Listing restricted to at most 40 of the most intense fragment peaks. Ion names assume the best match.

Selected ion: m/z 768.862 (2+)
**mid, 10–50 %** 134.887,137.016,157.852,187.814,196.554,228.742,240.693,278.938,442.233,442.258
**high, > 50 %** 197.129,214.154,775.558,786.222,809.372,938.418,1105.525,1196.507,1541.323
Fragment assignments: y6 809.372 | y7 +E 938.418 | y9 +EE 1196.507 | a2 214.154
Putative peptide: QIVEEEEEVNYR (90%)
Mods: none
Chemical formula: C65H101N17O26
Calculated mass: 1535.7104 Da
Share of listed intensity explained: 29%
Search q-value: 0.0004
Taxon: Sparus aurata
Measured neutral mass: 1535.709 Da
Order not shown by the fragments: Q1-V3, E7-R12

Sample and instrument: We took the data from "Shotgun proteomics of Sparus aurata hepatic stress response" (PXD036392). The sample derives from Sparus aurata. Recorded for this sample: material: liver; trial: hypoxia; time: 48 h. The peptides come from proteins digested with trypsin. Instrument: Q Exactive.